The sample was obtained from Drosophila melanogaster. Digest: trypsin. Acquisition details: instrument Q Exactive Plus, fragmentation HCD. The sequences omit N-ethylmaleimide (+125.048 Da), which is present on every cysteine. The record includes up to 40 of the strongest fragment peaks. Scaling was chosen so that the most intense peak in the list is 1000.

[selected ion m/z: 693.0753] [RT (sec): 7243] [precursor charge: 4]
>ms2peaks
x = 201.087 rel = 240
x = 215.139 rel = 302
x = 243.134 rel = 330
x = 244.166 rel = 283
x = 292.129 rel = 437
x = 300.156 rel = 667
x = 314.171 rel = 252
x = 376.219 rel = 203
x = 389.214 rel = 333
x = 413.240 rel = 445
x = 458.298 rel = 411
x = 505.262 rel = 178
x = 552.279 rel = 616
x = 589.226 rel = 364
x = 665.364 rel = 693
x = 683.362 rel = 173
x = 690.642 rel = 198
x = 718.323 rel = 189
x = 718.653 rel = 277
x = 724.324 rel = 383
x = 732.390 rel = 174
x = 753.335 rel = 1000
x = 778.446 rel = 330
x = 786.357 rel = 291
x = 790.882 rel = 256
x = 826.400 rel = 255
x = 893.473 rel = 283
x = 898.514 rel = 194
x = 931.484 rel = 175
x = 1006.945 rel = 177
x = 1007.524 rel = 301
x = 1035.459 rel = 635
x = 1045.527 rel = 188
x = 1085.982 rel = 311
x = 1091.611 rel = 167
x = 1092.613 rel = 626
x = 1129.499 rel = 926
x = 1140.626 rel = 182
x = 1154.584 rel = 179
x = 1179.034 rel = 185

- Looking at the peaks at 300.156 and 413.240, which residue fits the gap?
  The difference is 113.084, which corresponds to leucine or isoleucine (L/I), residue mass 113.084.

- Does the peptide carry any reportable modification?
  Negative.

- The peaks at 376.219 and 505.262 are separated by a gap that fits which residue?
  Difference 129.043, in line with glutamate (E) (residue mass 129.043).

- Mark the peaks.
  376.219 y4 | 505.262 y5 | 732.390 y7 | 931.484 y9 | 1045.527 y10 | 790.882 y15²⁺ | 826.400 y16²⁺ | 1006.945 y19²⁺ | 1035.459 y20²⁺ | 690.642 y20³⁺ | 1085.982 y21²⁺ | 724.324 y21³⁺ | 1129.499 y22²⁺ | 753.335 y22³⁺ | 1179.034 y23²⁺ | 786.357 y23³⁺ | 300.156 b3 | 413.240 b4 | 201.087 internal-AE | 215.139 internal-EL-CO | 243.134 internal-EL | 314.171 internal-AEL

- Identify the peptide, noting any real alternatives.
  {"VAELVSTGDDMAHGGHFNAQNIEAGTK": "99%"}

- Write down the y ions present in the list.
  y4, y5, y7, y9, y10, y15, y16, y19, y20, y21, y22 and y23.